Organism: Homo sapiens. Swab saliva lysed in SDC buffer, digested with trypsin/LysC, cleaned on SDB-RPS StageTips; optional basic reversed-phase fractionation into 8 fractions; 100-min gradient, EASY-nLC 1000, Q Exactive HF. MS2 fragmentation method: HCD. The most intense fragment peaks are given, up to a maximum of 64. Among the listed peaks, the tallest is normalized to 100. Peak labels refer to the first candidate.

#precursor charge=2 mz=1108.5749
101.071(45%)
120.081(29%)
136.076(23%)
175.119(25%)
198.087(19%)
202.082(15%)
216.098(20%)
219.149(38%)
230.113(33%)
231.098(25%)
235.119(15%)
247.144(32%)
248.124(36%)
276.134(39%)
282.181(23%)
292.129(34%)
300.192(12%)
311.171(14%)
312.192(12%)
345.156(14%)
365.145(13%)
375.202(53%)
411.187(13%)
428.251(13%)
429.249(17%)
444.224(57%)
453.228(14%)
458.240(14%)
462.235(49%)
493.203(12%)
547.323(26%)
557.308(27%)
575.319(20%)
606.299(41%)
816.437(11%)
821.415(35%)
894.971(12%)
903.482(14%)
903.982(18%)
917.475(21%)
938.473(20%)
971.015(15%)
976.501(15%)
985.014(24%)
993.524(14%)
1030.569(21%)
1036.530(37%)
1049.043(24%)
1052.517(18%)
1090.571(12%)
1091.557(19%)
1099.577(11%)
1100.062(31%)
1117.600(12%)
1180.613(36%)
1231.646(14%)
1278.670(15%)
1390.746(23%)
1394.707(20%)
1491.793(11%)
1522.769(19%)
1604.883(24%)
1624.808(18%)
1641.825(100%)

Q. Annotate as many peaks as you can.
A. {"y2 +QT": 248.124, "y3 +Y": 411.187, "y9": 1036.530, "y11 +NK": 1278.670, "y14 +PHE": 1641.825, "y14^2": 821.415, "b2 +VF": 247.144, "b3 +Q": 375.202, "b4 +S": 462.235, "b5 +L": 575.319, "b8 +PHE": 938.473, "b9 +N": 1052.517, "b10 +K": 1180.613, "b12 +PL": 1390.746, "b13 +T": 1491.793, "b14 +L": 1604.883, "b16^2 +SN": 903.482, "b17^2 +Y": 985.014, "b18^2 +Q": 1049.043, "y2-18": 230.113, "y2-17": 231.098, "y14-17": 1624.808, "b4-18": 444.224, "b5-18": 557.308, "b16-17^2": 894.971, "b17-17^2": 976.501, "a2": 219.149, "a5": 547.323, "prec-17^2": 1100.062, "internal QS-18": 198.087, "internal SN": 202.082, "internal QS": 216.098, "internal PH": 235.119, "internal FQ": 276.134, "internal YQ": 292.129, "internal PLT": 312.192, "internal SNY": 365.145, "internal SNYQ": 493.203, "internal PHENK": 606.299, "immonium Q": 101.071, "immonium F": 120.081, "immonium Y": 136.076, "b16^2 M+1": 903.982}

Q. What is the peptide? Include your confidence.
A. VFQSLPHENKPLTLSNYQT
ID confidence: very high
Other contenders: none

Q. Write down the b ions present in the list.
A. b2, b3, b4, b5, b8, b9, b10, b12, b13, b14, b16, b17 and b18.

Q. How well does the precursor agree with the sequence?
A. By calculation the m/z is 1108.5709, which means an error of +3.6 ppm.

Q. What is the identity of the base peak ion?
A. What appears at m/z 1641.825 is y14, namely the last 14 residues (PHENKPLTLSNYQT), charge 1+.